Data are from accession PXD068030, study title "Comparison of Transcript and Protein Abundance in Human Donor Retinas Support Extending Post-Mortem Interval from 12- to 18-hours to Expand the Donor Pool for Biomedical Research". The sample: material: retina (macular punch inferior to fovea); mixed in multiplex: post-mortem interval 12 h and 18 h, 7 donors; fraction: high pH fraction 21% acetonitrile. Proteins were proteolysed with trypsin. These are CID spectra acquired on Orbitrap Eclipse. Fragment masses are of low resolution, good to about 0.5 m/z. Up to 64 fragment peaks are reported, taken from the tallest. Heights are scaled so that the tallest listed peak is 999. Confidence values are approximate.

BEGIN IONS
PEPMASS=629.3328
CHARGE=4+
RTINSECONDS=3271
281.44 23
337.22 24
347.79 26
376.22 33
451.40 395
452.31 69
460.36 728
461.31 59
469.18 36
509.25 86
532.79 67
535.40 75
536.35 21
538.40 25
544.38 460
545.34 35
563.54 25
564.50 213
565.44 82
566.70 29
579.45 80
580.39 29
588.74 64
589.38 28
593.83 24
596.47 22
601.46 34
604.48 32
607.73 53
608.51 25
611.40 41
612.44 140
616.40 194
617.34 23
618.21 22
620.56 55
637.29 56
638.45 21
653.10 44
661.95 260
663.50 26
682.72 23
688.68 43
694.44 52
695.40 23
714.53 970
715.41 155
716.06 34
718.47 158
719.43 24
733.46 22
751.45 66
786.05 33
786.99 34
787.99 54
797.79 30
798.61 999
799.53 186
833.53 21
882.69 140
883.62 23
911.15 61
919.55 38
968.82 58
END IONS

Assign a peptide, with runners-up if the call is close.
[TMTpro]-FHPDTDDVPVPAPAGDQK[TMTpro] (prob. 99%)

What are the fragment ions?
798.61 is b12(2+) | 714.53 is b10(2+) | 460.36 is y6(2+) | 544.38 is y8(2+) | 451.40 is y1 | 616.40 is b8(2+) | 882.69 is b14(2+) | 509.25 is b6(2+) | 579.45 is y2 | 751.45 is y4 | 694.44 is y3 | 919.55 is y6 | 580.39 is y2 13C | 589.38 is b2 | 695.40 is y3 13C | 733.46 is y4-H2O

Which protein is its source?
Nucleobindin-1 (NUCB1, Q02818), residues 422 to 439.